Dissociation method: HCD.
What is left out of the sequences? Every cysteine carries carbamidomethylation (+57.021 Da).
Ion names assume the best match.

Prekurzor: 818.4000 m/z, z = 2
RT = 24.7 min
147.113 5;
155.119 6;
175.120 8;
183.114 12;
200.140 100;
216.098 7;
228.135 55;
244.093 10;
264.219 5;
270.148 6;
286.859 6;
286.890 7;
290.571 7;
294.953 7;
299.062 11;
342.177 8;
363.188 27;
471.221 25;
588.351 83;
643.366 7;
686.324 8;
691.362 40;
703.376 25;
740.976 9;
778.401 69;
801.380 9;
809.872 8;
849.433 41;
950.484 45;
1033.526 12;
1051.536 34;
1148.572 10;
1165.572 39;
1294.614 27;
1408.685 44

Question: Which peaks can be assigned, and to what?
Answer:
147.113 → y1 +K
363.188 → y3 +SE
691.362 → y7
778.401 → y8 +S
849.433 → y9 +A
950.484 → y10 +T
1051.536 → y11 +T
1165.572 → y12 +N
1294.614 → y13 +E
228.135 → b2 +NI
342.177 → b3 +N
471.221 → b4 +E
1033.526 → y11-H2O
200.140 → a2
809.872 → parent-NH3++
216.098 → internal NT
244.093 → internal NE

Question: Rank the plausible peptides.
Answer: NINENTTASGTGLSEK
Reliability: very high, 99%